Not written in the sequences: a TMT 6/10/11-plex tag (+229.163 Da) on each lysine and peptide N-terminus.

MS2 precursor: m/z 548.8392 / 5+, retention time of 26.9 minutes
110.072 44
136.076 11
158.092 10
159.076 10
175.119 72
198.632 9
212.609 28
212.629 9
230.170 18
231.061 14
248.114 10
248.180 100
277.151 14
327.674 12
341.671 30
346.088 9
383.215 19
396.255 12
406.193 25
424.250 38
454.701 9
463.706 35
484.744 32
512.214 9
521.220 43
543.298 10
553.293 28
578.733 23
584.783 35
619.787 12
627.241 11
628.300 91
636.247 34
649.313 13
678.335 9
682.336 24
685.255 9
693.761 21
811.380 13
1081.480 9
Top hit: GHEEEDDDDDVSAEYRHEAHR - very high
Elemental formula: C108[13C]4H163N34[15N]O46
Theoretical neutral mass: 2739.1596 Da
Matched intensity: 80%
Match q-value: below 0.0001
Protein: Histidine rich calcium binding protein (HRC, A0A9L0SB29)
Position in protein: 237-257
Species: Equus caballus
Precursor neutral mass: 2739.160 Da
Peak identities: y10^2 (628.300); y1 (175.119); immonium H (110.072); b7^2 (521.220); b2 (424.250); y9^2 (584.783); b6^2 (463.706); b9^2 (636.247); y7^2 (484.744); b4^2 (341.671); b3 (553.293); b5^2 (406.193); b4 (682.336); b8^2 (578.733); b10^2 (693.761); y3 (383.215); cleaved tag (230.170); b3^2 (277.151); internal-DD (231.061); b5 (811.380); y5 (649.313); y10-NH3^2 (619.787); a2 (396.255); immonium Y (136.076); b9-H2O^2 (627.241); internal-SA (159.076); y1-NH3 (158.092); b6-H2O^2 (454.701); b7-H2O^2 (512.214); internal-DDD (346.088); b2^2 (212.629)

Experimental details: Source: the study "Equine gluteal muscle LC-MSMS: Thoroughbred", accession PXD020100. The sample is from Equus caballus. Recorded for this sample: strain: Thoroughbred; material: gluteus medius muscle; mixed groups: 5 RER-susceptible and 5 control horses in one TMT11 multiplex. The proteins were cleaved with trypsin. Recorded on Q Exactive HF.